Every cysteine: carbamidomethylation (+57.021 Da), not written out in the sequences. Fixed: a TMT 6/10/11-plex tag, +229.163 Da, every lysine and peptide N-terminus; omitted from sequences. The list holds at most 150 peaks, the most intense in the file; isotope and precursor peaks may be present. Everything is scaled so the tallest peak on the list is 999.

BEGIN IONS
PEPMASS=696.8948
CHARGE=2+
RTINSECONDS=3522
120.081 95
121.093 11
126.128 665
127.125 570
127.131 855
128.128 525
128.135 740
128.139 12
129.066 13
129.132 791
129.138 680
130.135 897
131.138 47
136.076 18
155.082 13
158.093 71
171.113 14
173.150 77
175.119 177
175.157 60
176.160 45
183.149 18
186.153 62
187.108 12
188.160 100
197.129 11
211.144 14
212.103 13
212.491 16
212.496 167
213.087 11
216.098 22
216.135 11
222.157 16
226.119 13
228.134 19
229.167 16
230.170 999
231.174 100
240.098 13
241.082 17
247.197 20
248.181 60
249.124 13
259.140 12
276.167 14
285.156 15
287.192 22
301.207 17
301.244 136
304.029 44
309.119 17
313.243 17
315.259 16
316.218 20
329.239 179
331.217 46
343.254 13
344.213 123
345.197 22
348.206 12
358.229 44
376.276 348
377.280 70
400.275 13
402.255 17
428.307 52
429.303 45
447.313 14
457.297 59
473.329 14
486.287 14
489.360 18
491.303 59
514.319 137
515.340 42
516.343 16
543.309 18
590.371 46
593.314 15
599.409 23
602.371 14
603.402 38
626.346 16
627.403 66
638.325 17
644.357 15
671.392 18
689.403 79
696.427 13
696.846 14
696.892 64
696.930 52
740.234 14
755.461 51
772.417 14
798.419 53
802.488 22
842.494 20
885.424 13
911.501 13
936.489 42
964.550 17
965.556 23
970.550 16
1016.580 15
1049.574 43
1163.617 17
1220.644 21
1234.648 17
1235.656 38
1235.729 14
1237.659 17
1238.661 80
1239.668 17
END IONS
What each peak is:
175.119 → y1 +R
276.167 → y2 +T
638.325 → y5 +SQF
936.489 → y8 +GIQ
1049.574 → y9 +L
344.213 → b1 +N
457.297 → b2 +L
514.319 → b3 +G
627.403 → b4 +I
755.461 → b5 +Q
842.494 → b6 +S
970.550 → b7 +Q
158.093 → y1-NH3
259.140 → y2-NH3
316.218 → a1
429.303 → a2
599.409 → a4
696.892 → parent 2+
120.081 → Imm-F
230.170 → tag ion
126.128 → reporter ion
127.125 → reporter ion
127.131 → reporter ion
128.128 → reporter ion
128.135 → reporter ion
128.139 → reporter ion
129.132 → reporter ion
129.138 → reporter ion
130.135 → reporter ion
131.138 → reporter ion
231.174 → tag ion isotope
Peptide call: NLGIQSQFTR (0.99)
Precursor error: +1.9 ppm | Explained intensity: 73% | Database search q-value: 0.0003 | Protein: Nucleoprotein TPR (Tpr, F6ZDS4) | Protein positions: 180-189 | Species: Mus musculus | Residues whose order the peaks leave open: none

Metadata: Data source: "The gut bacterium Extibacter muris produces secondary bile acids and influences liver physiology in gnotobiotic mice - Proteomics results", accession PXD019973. organism=Mus musculus. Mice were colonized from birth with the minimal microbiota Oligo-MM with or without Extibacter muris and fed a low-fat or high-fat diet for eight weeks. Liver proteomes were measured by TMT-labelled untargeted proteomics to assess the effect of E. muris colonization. Experimental condition: material: liver. enzyme=trypsin. Acquired on Q Exactive HF.